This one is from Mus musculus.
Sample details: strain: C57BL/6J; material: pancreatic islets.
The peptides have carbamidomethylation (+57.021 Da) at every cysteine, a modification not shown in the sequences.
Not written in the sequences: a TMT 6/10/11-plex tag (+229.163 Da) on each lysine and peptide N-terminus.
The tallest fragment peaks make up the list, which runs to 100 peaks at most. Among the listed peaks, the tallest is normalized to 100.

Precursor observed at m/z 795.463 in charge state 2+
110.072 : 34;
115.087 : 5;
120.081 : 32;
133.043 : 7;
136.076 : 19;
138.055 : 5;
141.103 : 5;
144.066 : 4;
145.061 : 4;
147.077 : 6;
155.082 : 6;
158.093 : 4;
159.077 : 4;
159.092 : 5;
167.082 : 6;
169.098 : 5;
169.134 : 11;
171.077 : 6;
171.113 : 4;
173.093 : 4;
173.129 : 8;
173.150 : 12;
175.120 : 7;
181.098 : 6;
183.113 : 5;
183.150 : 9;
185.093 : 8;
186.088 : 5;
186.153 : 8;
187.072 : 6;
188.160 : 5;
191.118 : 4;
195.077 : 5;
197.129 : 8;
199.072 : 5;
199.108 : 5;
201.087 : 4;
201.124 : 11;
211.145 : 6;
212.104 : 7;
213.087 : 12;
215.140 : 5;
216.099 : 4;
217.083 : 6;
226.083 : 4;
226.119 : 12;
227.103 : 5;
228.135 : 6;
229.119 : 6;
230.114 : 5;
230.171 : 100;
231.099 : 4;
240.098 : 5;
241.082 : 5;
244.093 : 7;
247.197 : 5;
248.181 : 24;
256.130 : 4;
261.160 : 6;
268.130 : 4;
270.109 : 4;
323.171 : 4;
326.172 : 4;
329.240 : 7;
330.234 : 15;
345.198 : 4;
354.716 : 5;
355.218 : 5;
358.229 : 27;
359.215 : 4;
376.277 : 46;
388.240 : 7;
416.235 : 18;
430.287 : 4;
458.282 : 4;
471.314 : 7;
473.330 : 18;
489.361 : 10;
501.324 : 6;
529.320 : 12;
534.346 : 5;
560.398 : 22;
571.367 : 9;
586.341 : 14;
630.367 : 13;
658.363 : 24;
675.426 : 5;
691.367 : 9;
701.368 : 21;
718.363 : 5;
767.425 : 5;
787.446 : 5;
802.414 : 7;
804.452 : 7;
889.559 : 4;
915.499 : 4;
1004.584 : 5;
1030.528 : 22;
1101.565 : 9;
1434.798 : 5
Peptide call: QLN[Deamidated]DTLDAIK
Confidence: confident
Mods: deamidation on N3; Share of listed intensity explained: 34%
Identified fragments:
* 230.171 = whole tag
* 330.234 = a1
* 358.229 = b1
* 376.277 = y1
* 471.314 = b2
* 489.361 = y2
* 560.398 = y3
* 586.341 = b3
* 675.426 = y4
* 701.368 = b4
* 802.414 = b5
* 889.559 = y6
* 915.499 = b6
* 1004.584 = y7
* 1030.528 = b7
* 1101.565 = b8